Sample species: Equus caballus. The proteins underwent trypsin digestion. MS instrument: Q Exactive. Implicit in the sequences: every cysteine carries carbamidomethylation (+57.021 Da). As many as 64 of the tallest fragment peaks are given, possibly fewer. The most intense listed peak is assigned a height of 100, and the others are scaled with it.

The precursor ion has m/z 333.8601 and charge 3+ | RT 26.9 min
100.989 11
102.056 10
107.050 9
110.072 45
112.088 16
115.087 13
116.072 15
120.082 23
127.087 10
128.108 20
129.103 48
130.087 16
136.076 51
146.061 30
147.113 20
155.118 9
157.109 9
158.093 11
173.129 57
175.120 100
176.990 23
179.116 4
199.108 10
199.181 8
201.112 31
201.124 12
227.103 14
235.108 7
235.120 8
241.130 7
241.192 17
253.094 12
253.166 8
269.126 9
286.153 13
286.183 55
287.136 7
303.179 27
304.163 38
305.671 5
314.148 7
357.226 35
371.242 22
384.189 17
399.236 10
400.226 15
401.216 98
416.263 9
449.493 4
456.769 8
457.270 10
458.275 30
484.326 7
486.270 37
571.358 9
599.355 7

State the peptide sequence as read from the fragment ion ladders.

For precursor m/z 333.8601 and charge 3+: neutral mass 998.558 Da.

y ladder from the C-terminus, baseline water + proton = 19.018:
y1 175.120: +156.102 = R
y2 304.163: +129.043 = E
y3 401.216: +97.053 = P
Subtracting the last y ion from MH+: 598.35 = a gap (residues unknown)

b ladder, starting at 1.007 for a proton, read from the N-terminus:
b2 201.124: +200.117 = tentatively L/I + S, or T + V, order unknown
b3 357.226: +156.102 = R
b4 486.270: +129.044 = E
b5 599.355: +113.085 = L/I
End of the b ladder to MH+ - H2O: 382.20 = a gap (residues unknown)

Together the steps give {200.117}RELPER, with each open stretch written as its mass. Mass does not tell L from I, so L stands for either.

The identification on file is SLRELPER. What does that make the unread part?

Gap 200.117 -> SL (200.116)
Total: 998.551 Da calculated, 998.558 Da from the precursor.

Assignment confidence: 0.99
Marked peaks: 102.06 = immonium E, 112.09 = immonium R-NH3, 157.11 = y1-H2O+, 158.09 = y1-NH3+, 173.13 = a2+, 175.12 = y1+, 179.12 = b3++, 199.11 = PE-CO internal, 201.11 = y3++, 201.12 = b2+, 227.10 = PE internal, 286.15 = y2-H2O+, 287.14 = y2-NH3+, 304.16 = y2+, 357.23 = b3+, 384.19 = y3-NH3+, 399.24 = LRE internal, 400.23 = y6++, 401.22 = y3+, 456.77 = y7++, 458.28 = a4+, 486.27 = b4+, 571.36 = a5+, 599.36 = b5+